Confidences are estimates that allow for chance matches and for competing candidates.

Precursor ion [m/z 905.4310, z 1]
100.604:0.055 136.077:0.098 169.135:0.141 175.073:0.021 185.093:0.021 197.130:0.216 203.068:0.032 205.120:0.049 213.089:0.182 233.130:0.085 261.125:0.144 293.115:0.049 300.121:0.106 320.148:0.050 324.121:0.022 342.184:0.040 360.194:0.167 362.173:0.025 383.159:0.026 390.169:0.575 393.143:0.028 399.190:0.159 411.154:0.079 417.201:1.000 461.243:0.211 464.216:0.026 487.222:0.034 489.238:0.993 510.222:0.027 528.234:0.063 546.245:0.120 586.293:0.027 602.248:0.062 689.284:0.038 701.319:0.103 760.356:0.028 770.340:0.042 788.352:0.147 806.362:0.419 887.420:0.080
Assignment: VPYEPDSV (99%)
PTMs: none; Formula: C41H60N8O15; Monoisotopic mass: 904.4178 Da; Precursor error: +6.5 ppm; Share of listed intensity explained: 94%; Cleavages seen: 7 of 7; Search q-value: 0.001; Protein: IST1 homolog (IST1, P53990); Position in protein: 175-182; Organism: Homo sapiens; Precursor neutral mass: 904.424 Da; Stretches of unproven order: none
Ion assignments:
mz,ion
417.201,y4
489.238,b4
390.169,int. PYE
806.362,y7
197.130,b2
461.243,a4
213.089,int. PD
360.194,b3
399.190,y4-H2O
788.352,b7
261.125,int. PY
169.135,a2
546.245,y5
300.121,int. PDS
701.319,b6
136.077,Imm-Y
233.130,int. PY-CO
887.420,precursor-H2O
528.234,y5-H2O
602.248,int. PYEPD
320.148,y3
293.115,int. YE
205.120,y2
770.340,b7-H2O
689.284,int. PYEPDS
487.222,int. PYEP
203.068,int. DS
760.356,a7
586.293,b5
175.073,int. DS-CO
185.093,int. PD-CO

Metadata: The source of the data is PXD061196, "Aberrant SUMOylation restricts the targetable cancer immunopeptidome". The sample was prepared from Homo sapiens. The study asks how aberrant SUMOylation shapes the HLA class-I immunopeptidome of lymphoma and other cancer cells. A panel of lymphoma cell lines was profiled by HLA-I ligandomics, and selected lines were treated with the SUMOylation inhibitor subasumstat (TAK-981), IFN-gamma or both. This deposit holds a single HLA class-I ligand run from one untreated panel cell line. Conditions of this sample: strain: Karpas-1106P; material: cells (cell line); health: primary mediastinal large B-cell lymphoma; extract: HLA class-I bound peptides (W6/32 immunopurification). The spectra come from peptides that were not subjected to protease digestion. MS instrument: Q Exactive | fragmentation: HCD.